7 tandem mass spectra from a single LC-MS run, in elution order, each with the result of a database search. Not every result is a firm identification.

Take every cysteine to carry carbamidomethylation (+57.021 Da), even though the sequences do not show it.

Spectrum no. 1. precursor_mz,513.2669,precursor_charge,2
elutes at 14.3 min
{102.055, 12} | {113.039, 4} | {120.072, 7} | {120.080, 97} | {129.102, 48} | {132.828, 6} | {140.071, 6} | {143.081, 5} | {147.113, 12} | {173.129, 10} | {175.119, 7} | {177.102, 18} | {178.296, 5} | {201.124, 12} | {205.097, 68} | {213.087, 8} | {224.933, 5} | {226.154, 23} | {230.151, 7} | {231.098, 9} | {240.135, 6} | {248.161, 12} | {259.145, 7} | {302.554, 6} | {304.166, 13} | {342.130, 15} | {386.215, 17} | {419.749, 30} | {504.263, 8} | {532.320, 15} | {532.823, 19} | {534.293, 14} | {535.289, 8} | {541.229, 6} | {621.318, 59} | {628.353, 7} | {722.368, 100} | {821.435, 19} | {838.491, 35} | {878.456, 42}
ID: FGVTSSAQTK - secure
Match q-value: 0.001 | Taxon: Xenopus laevis | Observed mass: 1024.519 Da
Annotated peaks: 147.113 y(1) | 248.161 y(2) | 534.293 y(5) | 621.318 y(6) | 722.368 y(7) | 821.435 y(8) | 878.456 y(9) | 205.097 b(2) | 304.166 b(3) | 129.102 y(1)-H2O | 230.151 y(2)-H2O | 177.102 a(2) | 504.263 p-H2O++ | 173.129 int. VT-CO | 201.124 int. VT | 120.080 imm(F)

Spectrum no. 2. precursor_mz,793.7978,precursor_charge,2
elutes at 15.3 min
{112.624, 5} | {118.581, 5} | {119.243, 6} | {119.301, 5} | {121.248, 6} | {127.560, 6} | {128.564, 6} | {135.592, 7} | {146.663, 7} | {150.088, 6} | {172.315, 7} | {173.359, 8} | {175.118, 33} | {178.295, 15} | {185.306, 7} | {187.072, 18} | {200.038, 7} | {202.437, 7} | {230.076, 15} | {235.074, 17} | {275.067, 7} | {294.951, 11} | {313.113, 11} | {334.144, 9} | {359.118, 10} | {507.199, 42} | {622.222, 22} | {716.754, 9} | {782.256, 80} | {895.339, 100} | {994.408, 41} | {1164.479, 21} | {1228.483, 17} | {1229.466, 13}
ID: GDGESM(+15.99)VLCDGCDR - secure
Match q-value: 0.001 | Observed mass: 1585.581 Da
Annotated peaks: 175.118 y(1) | 507.199 y(4) | 622.222 y(5) | 782.256 y(6) | 895.339 y(7) | 994.408 y(8) | 1228.483 y(10) | 230.076 b(3) | 359.118 b(4) | 1164.479 y(10)-CH4SO | 187.072 int. GE | 235.074 int. SM(+15.99) | 334.144 int. SM(+15.99)V

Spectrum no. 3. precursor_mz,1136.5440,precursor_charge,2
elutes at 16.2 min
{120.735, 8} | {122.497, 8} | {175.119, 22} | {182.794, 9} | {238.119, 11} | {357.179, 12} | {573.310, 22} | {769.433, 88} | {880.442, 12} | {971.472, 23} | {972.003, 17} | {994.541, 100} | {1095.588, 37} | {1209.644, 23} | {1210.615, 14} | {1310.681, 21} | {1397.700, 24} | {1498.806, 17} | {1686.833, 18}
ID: NDTPSATSTSTNTPQPVNNAVR - probable
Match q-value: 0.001 | Observed mass: 2271.073 Da
Annotated peaks: 175.119 y(1) | 573.310 y(5) | 769.433 y(7) | 994.541 y(9) | 1095.588 y(10) | 1209.644 y(11) | 1310.681 y(12) | 1397.700 y(13) | 1686.833 y(16) | 971.472 y(19)++ | 357.179 int. TPSA

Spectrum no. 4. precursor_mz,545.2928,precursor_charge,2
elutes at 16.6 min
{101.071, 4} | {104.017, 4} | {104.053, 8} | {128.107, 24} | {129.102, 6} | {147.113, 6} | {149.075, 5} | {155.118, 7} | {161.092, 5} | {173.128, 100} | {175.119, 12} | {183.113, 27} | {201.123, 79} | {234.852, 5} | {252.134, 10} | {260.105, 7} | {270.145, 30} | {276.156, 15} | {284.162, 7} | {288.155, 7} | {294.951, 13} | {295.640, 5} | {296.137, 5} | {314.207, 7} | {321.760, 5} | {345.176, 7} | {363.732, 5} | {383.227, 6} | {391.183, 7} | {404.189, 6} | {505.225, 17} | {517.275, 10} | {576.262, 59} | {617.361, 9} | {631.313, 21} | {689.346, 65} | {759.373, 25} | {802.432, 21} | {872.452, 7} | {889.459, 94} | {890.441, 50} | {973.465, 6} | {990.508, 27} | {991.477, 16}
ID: VTSLLANDEK - secure
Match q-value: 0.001 | Taxon: Xenopus laevis | Observed mass: 1088.571 Da
Annotated peaks: 147.113 y(1) | 276.156 y(2) | 391.183 y(3) | 505.225 y(4) | 576.262 y(5) | 689.346 y(6) | 345.176 y(6)++ | 802.432 y(7) | 889.459 y(8) | 990.508 y(9) | 201.123 b(2) | 288.155 b(3) | 129.102 y(1)-H2O | 183.113 b(2)-H2O | 270.145 b(3)-H2O | 383.227 b(4)-H2O | 173.128 a(2) | 314.207 int. SLL

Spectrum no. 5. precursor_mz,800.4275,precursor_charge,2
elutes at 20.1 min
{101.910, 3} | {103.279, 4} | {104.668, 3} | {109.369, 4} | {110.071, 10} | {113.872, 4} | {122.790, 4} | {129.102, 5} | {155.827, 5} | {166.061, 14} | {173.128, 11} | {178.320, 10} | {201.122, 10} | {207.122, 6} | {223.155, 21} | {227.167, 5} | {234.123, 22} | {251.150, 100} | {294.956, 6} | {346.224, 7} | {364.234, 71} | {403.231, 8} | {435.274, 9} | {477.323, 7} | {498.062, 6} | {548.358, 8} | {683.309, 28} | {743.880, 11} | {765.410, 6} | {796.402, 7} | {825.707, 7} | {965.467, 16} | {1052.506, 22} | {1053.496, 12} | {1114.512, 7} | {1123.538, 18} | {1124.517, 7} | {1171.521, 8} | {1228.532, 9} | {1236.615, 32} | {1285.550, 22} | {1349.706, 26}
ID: LHILASGADATFANAK - probable
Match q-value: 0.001 | Observed mass: 1598.840 Da
Annotated peaks: 403.231 y(4) | 965.467 y(10) | 1052.506 y(11) | 1123.538 y(12) | 1236.615 y(13) | 1349.706 y(14) | 743.880 y(15)++ | 251.150 b(2) | 364.234 b(3) | 477.323 b(4) | 548.358 b(5) | 129.102 y(1)-H2O | 201.122 y(2)-NH3 | 346.224 b(3)-H2O | 223.155 a(2) | 435.274 int. HILA | 110.071 imm(H)

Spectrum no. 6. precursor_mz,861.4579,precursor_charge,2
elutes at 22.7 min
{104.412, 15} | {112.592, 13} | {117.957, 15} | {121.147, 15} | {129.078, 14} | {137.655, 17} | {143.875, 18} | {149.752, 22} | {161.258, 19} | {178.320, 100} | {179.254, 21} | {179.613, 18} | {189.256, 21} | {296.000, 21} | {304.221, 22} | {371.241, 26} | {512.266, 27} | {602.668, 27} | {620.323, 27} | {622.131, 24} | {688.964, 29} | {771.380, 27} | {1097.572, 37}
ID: FINHLCEPNLLPVR - uncertain; FINHLCEPNLIPVR - outside chance
The I/L forms fit the peaks equally well.
Observed mass: 1720.901 Da
Annotated peaks (best match): 371.241 y(3) | 1097.572 y(9) | 512.266 b(4)

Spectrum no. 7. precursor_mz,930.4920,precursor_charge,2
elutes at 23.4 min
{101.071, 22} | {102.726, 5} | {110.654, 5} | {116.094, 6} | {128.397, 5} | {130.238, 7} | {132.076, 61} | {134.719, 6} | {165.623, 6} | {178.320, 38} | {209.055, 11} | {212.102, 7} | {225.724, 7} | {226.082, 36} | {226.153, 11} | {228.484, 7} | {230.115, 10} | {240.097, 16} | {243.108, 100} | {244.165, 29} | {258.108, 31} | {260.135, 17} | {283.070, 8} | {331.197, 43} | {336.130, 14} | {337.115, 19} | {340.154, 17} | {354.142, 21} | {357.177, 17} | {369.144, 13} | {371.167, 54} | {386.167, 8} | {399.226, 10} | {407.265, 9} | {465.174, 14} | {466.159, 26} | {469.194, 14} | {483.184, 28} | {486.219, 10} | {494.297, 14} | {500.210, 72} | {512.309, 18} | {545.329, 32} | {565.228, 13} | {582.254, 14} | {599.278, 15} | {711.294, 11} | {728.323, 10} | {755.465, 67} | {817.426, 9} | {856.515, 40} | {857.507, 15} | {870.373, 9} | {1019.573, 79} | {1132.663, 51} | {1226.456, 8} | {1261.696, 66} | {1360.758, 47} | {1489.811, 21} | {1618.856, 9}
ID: NQQEVEIYTPITLSPK - secure
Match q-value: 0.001 | Taxon: Xenopus laevis | Observed mass: 1858.969 Da
Annotated peaks: 244.165 y(2) | 331.197 y(3) | 545.329 y(5) | 755.465 y(7) | 856.515 y(8) | 1019.573 y(9) | 1132.663 y(10) | 1261.696 y(11) | 1489.811 y(13) | 243.108 b(2) | 371.167 b(3) | 500.210 b(4) | 599.278 b(5) | 728.323 b(6) | 226.153 y(2)-H2O | 226.082 b(2)-NH3 | 354.142 b(3)-NH3 | 483.184 b(4)-NH3 | 582.254 b(5)-NH3 | 711.294 b(6)-NH3 | 230.115 int. QE-CO | 240.097 int. QE-H2O | 258.108 int. QE | 357.177 int. QEV | 386.167 int. QQE | 399.226 int. TLSP | 486.219 int. QEVE | 512.309 int. PITLS | 101.071 imm(Q)

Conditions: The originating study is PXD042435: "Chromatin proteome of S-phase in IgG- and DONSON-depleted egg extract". Taxon: Xenopus laevis. Digest: trypsin. Instrument for these spectra: Orbitrap Fusion Lumos.